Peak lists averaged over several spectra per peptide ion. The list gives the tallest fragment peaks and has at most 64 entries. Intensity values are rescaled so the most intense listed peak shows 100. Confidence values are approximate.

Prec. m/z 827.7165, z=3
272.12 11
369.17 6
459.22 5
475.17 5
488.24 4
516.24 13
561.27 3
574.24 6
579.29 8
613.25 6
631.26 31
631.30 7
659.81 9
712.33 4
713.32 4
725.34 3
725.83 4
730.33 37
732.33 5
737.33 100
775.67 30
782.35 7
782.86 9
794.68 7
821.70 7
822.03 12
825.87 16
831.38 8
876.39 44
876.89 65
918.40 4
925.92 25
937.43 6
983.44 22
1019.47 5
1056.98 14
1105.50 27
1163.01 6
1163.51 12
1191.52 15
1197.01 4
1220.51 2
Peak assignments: 579.29 (y4) | 937.43 (y7 +DKD) | 631.30 (y10^2+ +PQV) | 659.81 (y11^2+ +G) | 725.34 (y12^2+ +M) | 782.35 (y13^2+ +N) | 825.87 (y14^2+ +S) | 876.39 (y15^2+ +T) | 925.92 (y16^2+ +V) | 983.44 (y17^2+ +D) | 1056.98 (y18^2+ +F) | 1105.50 (y19^2+ +P) | 737.33 (y19^3+) | 1163.01 (y20^2+ +D) | 775.67 (y20^3+) | 1191.52 (y21^2+ +G) | 794.68 (y21^3+) | 272.12 (b3 +VGD) | 369.17 (b4 +P) | 516.24 (b5 +F) | 631.26 (b6 +D) | 730.33 (b7 +V) | 831.38 (b8 +T) | 918.40 (b9 +S) | 1220.51 (b12 +NMG) | 561.27 (y4-18) | 1019.47 (y8-17) | 613.25 (b6-18) | 712.33 (b7-18) | 488.24 (a5) | 821.70 (parent-18^3+) | 822.03 (parent-17^3+) | 459.22 (internal PFDV) | 475.17 (internal DPFD) | 725.83 (y12^2+ isotope) | 782.86 (y13^2+ isotope) | 876.89 (y15^2+ isotope) | 1163.51 (y20^2+ isotope)
Top candidate: VGDPFDVTSNMGPQVDKDQFER
Confidence: almost certain
Other contenders: -
Elemental formula: C106H161N29O38S | Theoretical neutral mass: 2480.1278 Da | Explained intensity: 97% | Order not shown by the fragments: P13-V15, D16-D18, Q19-R22

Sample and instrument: The biological source of the sample is Zea mays. For these spectra the fragmentation method was CID.